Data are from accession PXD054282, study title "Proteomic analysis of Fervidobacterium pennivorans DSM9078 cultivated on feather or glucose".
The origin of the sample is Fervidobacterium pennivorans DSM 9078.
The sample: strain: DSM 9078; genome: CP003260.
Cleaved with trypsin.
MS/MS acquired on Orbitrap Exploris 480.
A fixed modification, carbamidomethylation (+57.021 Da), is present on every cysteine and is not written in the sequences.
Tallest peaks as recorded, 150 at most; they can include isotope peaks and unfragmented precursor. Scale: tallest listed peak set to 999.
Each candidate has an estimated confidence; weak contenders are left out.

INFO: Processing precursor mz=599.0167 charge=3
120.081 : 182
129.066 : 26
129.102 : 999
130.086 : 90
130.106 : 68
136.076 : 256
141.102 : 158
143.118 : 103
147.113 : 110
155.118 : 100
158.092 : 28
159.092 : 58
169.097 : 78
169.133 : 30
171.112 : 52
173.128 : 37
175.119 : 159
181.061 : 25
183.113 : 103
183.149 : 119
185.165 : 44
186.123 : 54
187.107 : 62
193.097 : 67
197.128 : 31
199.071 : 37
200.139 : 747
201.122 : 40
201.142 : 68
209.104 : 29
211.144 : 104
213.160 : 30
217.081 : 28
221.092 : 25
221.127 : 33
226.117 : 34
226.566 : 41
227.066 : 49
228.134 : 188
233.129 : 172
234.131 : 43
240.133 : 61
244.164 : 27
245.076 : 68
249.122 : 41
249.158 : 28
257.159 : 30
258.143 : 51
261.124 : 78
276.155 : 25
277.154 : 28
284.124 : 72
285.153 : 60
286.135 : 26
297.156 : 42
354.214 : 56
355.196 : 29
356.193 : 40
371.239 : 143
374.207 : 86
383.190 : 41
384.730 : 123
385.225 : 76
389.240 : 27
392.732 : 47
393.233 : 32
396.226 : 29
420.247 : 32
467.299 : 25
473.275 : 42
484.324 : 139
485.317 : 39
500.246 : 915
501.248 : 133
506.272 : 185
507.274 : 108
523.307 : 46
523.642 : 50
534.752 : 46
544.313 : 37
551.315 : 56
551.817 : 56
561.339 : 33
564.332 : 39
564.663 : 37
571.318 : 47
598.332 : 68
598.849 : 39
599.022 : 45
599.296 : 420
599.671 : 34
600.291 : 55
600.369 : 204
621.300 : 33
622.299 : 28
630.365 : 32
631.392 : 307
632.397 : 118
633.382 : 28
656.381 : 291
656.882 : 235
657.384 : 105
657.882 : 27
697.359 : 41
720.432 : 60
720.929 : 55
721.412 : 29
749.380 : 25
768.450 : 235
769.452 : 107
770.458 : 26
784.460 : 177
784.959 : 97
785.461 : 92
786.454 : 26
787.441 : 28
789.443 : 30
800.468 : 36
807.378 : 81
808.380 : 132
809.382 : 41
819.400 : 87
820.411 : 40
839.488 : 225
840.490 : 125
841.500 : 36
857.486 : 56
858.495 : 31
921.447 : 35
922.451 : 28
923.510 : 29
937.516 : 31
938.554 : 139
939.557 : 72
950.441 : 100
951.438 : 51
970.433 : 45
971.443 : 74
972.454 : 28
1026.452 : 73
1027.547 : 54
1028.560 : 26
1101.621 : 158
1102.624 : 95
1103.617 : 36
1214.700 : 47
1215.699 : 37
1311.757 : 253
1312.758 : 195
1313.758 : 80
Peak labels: 175.119: y1, 371.239: y3, 186.123: y3^2+, 484.324: y4, 631.392: y5, 768.450: y6, 384.730: y6^2+, 839.488: y7, 420.247: y7^2+, 938.554: y8, 1101.621: y9, 551.315: y9^2+, 1214.700: y10, 1311.757: y11, 656.381: y11^2+, 720.432: y12^2+, 784.460: y14^2+, 523.307: y14^3+, 228.134: b2, 285.153: b3, 356.193: b4, 857.486: b8, 158.092: y1-17, 354.214: y3-17, 467.299: y4-17, 200.139: a2, 257.159: a3, 129.066: internal GA, 143.118: internal IG-28, 169.133: internal PV-28, 171.112: internal IG, 183.149: internal PI-28, 197.128: internal PV, 209.104: internal AH, 211.144: internal PI, 249.158: internal IY-28, 277.154: internal IY, 374.207: internal PIY, 473.275: internal PIYV, 544.313: internal PIYVA, 120.081: imm(F), 136.076: imm(Y), 201.142: a2 isotope, 523.642: y14^3+ isotope, 551.817: y9^2+ isotope, 632.397: y5 isotope, 656.882: y11^2+ isotope, 657.384: y11^2+ 2nd isotope, 657.882: y11^2+ 3rd isotope, 720.929: y12^2+ isotope, 769.452: y6 isotope, 770.458: y6 2nd isotope, 784.959: y14^2+ isotope, 785.461: y14^2+ 2nd isotope, 840.490: y7 isotope, 841.500: y7 2nd isotope, 858.495: b8 isotope, 939.557: y8 isotope, 1102.624: y9 isotope, 1215.699: y10 isotope, 1312.758: y11 isotope, 1313.758: y11 2nd isotope
Putative IDs:
1. NIGAKPIYVAHFLPVR | 0.99
Precursor mass error: -1.2 ppm; Matched intensity: 49%; Bond coverage: 13 of 15; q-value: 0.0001; Measured neutral mass: 1794.028 Da; Order not shown by the fragments: N1-I2, P14-V15